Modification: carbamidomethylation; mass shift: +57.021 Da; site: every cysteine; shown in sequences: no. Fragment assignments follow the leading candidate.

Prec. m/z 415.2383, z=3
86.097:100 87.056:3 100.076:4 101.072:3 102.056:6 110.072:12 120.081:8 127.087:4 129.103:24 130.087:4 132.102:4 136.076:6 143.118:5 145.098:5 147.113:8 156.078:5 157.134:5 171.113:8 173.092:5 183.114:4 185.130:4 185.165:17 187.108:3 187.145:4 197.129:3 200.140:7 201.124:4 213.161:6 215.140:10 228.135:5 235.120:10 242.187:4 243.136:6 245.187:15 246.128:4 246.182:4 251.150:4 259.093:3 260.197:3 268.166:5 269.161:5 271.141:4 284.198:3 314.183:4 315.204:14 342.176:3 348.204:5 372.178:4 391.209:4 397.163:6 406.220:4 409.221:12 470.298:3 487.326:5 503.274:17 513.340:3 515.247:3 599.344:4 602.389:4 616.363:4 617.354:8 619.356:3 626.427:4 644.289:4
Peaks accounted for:
147.113 → y1 +K
260.197 → y2 +I
187.145 → y3^2+ +L
487.326 → y5 +GG
515.247 → b5
644.289 → b6 +E
129.103 → y1-H2O
130.087 → y1-NH3
242.187 → y2-H2O
470.298 → y5-NH3
228.135 → internal LGG
284.198 → internal GLI
372.178 → internal EEL
86.097 → imm L/I
102.056 → imm E
Possible sequences:
1) KGEAEELGGLIK (confidence 0.99)
Modifications: none
Molecular formula: C54H94N14O19
Calculated mass: 1242.6820 Da
Precursor error: +8.9 ppm
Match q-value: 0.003
Source protein: PCI domain-containing protein (NEMVEDRAFT_v1g219029, A7SXG5)
Neutral mass: 1242.693 Da
Order not fixed by the main ion series: K1-E5

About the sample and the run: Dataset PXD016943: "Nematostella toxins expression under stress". Species of origin: Nematostella vectensis. The study asks how abiotic stress affects venom (toxin) production in the sea anemone Nematostella vectensis from populations along a latitudinal cline. For proteomics, female polyps from a Massachusetts and a North Carolina population were exposed to a combined stress (heat, salinity, UV) or kept at control conditions, and their proteomes were compared by label-free quantification, with control and stress samples run in pairs and technical triplicates. Sample details: material: whole polyps (3 females pooled); strain: North Carolina population; treatment: control (20 °C, normal conditions). The proteins were cleaved with trypsin. Fragment spectra were generated by HCD and measured on Q Exactive.